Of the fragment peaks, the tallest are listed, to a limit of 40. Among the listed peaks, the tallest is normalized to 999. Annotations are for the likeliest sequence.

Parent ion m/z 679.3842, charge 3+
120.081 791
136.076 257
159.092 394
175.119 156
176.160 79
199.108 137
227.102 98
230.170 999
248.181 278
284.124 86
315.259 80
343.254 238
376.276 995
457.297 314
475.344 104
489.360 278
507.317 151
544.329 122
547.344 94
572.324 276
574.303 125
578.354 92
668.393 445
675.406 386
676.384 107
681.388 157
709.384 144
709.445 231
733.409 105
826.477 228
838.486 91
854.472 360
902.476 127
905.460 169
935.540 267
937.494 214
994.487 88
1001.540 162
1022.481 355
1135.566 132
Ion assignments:
y1: 376.276
y2: 507.317
y3: 578.354
y4: 675.406
b3: 547.344
b4: 676.384
b5: 733.409
b7: 1022.481
b8: 1135.566
a7: 994.487
immonium F: 120.081
whole tag: 230.170
Sequence: (+229.16)-FGLEGC(+57.02)EILIPAMK(+229.16) - confident
Mods: a TMT 6/10/11-plex tag on the N-terminus, carbamidomethylation on C6 and a TMT 6/10/11-plex tag on K14
Calculated monoisotopic mass: 2035.1252 Da
Bonds covered: 9 of 13
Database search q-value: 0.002
Measured neutral mass: 2035.131 Da

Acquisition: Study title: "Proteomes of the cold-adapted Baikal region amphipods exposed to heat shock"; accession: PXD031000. The sample: organism: Eulimnogammarus verrucosus; material: whole body; mixed conditions: heat shock (24.6 °C, 24 h), control 6 °C before and after exposition, pooled reference. The protease here was trypsin. Analysis was carried out on Q Exactive. Charge deconvolution was applied to those fragments whose charge was readable.